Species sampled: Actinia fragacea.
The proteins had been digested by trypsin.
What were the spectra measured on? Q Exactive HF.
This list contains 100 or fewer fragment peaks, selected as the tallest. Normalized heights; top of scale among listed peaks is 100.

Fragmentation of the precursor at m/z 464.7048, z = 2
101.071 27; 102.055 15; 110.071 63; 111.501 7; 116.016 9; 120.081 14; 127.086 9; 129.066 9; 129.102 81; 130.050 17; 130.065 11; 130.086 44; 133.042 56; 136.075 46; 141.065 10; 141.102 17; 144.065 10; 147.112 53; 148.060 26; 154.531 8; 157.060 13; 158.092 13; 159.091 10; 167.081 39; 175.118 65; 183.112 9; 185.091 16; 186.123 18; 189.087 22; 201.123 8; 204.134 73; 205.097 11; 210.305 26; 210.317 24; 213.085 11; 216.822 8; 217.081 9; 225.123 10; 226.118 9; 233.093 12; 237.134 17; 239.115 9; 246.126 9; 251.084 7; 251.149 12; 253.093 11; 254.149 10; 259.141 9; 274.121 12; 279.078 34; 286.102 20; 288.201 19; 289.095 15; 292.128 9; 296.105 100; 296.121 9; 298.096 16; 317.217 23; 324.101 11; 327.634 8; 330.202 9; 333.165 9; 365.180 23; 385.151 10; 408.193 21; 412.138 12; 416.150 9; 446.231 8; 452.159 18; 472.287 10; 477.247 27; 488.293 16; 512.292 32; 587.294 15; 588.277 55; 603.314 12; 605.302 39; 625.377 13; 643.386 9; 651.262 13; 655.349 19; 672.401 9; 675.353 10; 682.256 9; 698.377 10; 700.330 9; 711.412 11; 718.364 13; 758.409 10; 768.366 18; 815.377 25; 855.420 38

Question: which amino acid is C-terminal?
Lysine (K).

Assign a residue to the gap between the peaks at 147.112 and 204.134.
Between the peaks lies a gap of 57.022, matching glycine (G), for which the residue mass is 57.021.

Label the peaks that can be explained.
y1	147.112
y2	204.134
y3	317.217
y4	477.247
y5	605.302
y6	768.366
b2	324.101
b3	452.159
y1-H2O	129.102
y1-NH3	130.086
y2-H2O	186.123
y5-NH3	588.277
a1	133.042
a2	296.105
imm. Q	101.071
imm. Y	136.075

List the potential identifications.
C[Carbamidomethyl]YQC[Carbamidomethyl]IGK
Chance of being right: 0.99